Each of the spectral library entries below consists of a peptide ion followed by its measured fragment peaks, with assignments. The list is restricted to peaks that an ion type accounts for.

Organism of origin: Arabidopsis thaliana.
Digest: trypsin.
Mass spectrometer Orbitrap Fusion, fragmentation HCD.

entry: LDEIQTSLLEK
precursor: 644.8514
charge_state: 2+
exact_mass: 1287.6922
ions:
  - {mz: 229.118, intensity: 1.000, ann: "b2"}
  - {mz: 358.161, intensity: 0.993, ann: "b3"}
  - {mz: 818.461, intensity: 0.935, ann: "y7"}
  - {mz: 690.403, intensity: 0.670, ann: "y6"}
  - {mz: 801.435, intensity: 0.506, ann: "y7-NH3"}
  - {mz: 931.547, intensity: 0.451, ann: "y8"}
  - {mz: 201.123, intensity: 0.413, ann: "a2"}
  - {mz: 1175.615, intensity: 0.369, ann: "y10"}
  - {mz: 1060.585, intensity: 0.320, ann: "y9"}
  - {mz: 245.077, intensity: 0.295, ann: "internal-DE"}
  - {mz: 589.356, intensity: 0.287, ann: "y5"}
  - {mz: 389.239, intensity: 0.247, ann: "y3"}
  - {mz: 800.451, intensity: 0.208, ann: "y7-H2O"}
  - {mz: 502.324, intensity: 0.170, ann: "y4"}
  - {mz: 215.139, intensity: 0.165, ann: "internal-EI-CO"}
  - {mz: 276.156, intensity: 0.150, ann: "y2"}
  - {mz: 443.249, intensity: 0.125, ann: "a4"}
  - {mz: 258.145, intensity: 0.116, ann: "y2-H2O"}
  - {mz: 242.150, intensity: 0.114, ann: "internal-IQ"}
  - {mz: 330.167, intensity: 0.109, ann: "a3"}
  - {mz: 147.112, intensity: 0.095, ann: "y1"}
  - {mz: 471.247, intensity: 0.089, ann: "b4"}
  - {mz: 102.055, intensity: 0.076, ann: "immonium E"}
  - {mz: 635.847, intensity: 0.076, ann: "parent-H2O++"}
  - {mz: 1042.581, intensity: 0.072, ann: "y9-H2O"}
  - {mz: 243.133, intensity: 0.069, ann: "internal-EI"}
  - {mz: 415.255, intensity: 0.068, ann: "internal-TSLL"}
  - {mz: 101.071, intensity: 0.067, ann: "immonium Q"}
  - {mz: 340.151, intensity: 0.061, ann: "b3-H2O"}
  - {mz: 230.113, intensity: 0.061, ann: "internal-QT"}
  - {mz: 430.228, intensity: 0.060, ann: "internal-IQTS"}
  - {mz: 129.102, intensity: 0.059, ann: "y1-H2O"}
  - {mz: 400.728, intensity: 0.057, ann: "y7-H2O++"}
  - {mz: 284.161, intensity: 0.056, ann: "internal-TSL-H2O"}
  - {mz: 217.081, intensity: 0.056, ann: "internal-DE-CO"}
  - {mz: 130.086, intensity: 0.055, ann: "y1-NH3"}
  - {mz: 302.172, intensity: 0.054, ann: "internal-TSL"}
  - {mz: 212.103, intensity: 0.049, ann: "internal-QT-H2O"}
  - {mz: 225.124, intensity: 0.047, ann: "internal-EI-H2O"}
  - {mz: 353.181, intensity: 0.047, ann: "internal-EIQ-H2O"}
  - {mz: 1158.601, intensity: 0.045, ann: "y10-H2O isotope"}
  - {mz: 636.335, intensity: 0.044, ann: "parent-NH3++"}
  - {mz: 522.289, intensity: 0.039, ann: "y9-NH3++"}
  - {mz: 1157.603, intensity: 0.039, ann: "y10-H2O"}
  - {mz: 371.192, intensity: 0.033, ann: "internal-EIQ"}
  - {mz: 486.216, intensity: 0.031, ann: "internal-DEIQ"}
Estimated probability: 0.99

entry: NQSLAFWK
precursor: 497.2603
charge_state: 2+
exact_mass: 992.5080
ions:
  - {mz: 333.192, intensity: 1.000, ann: "y2"}
  - {mz: 751.409, intensity: 0.820, ann: "y6"}
  - {mz: 551.296, intensity: 0.787, ann: "y4"}
  - {mz: 86.096, intensity: 0.526, ann: "immonium L/I"}
  - {mz: 480.259, intensity: 0.509, ann: "y3"}
  - {mz: 159.091, intensity: 0.497, ann: "immonium W"}
  - {mz: 87.055, intensity: 0.467, ann: "a1"}
  - {mz: 272.160, intensity: 0.439, ann: "internal-SLA"}
  - {mz: 147.113, intensity: 0.415, ann: "y1"}
  - {mz: 226.083, intensity: 0.367, ann: "b2-NH3"}
  - {mz: 664.383, intensity: 0.346, ann: "y5"}
  - {mz: 120.080, intensity: 0.322, ann: "immonium F"}
  - {mz: 243.110, intensity: 0.295, ann: "b2"}
  - {mz: 201.123, intensity: 0.252, ann: "internal-SL"}
  - {mz: 130.085, intensity: 0.242, ann: "y1-NH3"}
  - {mz: 129.102, intensity: 0.214, ann: "y1-H2O"}
  - {mz: 84.081, intensity: 0.207, ann: "immonium K-NH3"}
Estimated probability: 0.99

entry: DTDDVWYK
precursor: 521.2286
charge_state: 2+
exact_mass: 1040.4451
ions:
  - {mz: 189.087, intensity: 1.000, ann: "a2"}
  - {mz: 825.378, intensity: 0.808, ann: "y6"}
  - {mz: 310.176, intensity: 0.698, ann: "y2"}
  - {mz: 496.256, intensity: 0.499, ann: "y3"}
  - {mz: 159.091, intensity: 0.439, ann: "immonium W"}
  - {mz: 147.113, intensity: 0.427, ann: "y1"}
  - {mz: 217.082, intensity: 0.387, ann: "b2"}
  - {mz: 710.351, intensity: 0.337, ann: "y5"}
  - {mz: 199.071, intensity: 0.287, ann: "b2-H2O"}
  - {mz: 595.326, intensity: 0.275, ann: "y4"}
  - {mz: 516.210, intensity: 0.213, ann: "internal-DDVW"}
  - {mz: 330.130, intensity: 0.199, ann: "internal-DDV"}
  - {mz: 88.039, intensity: 0.188, ann: "a1"}
  - {mz: 129.102, intensity: 0.161, ann: "y1-H2O"}
  - {mz: 130.086, intensity: 0.160, ann: "y1-NH3"}
  - {mz: 322.155, intensity: 0.127, ann: "internal-WY-CO"}
  - {mz: 136.076, intensity: 0.120, ann: "immonium Y"}
  - {mz: 512.224, intensity: 0.094, ann: "parent-H2O++"}
  - {mz: 84.080, intensity: 0.091, ann: "immonium K-NH3"}
  - {mz: 286.154, intensity: 0.090, ann: "internal-VW"}
  - {mz: 350.148, intensity: 0.090, ann: "internal-WY"}
  - {mz: 314.099, intensity: 0.085, ann: "b3-H2O"}
  - {mz: 447.133, intensity: 0.080, ann: "b4"}
  - {mz: 401.181, intensity: 0.077, ann: "internal-DVW"}
  - {mz: 429.124, intensity: 0.066, ann: "b4-H2O"}
Estimated probability: 0.99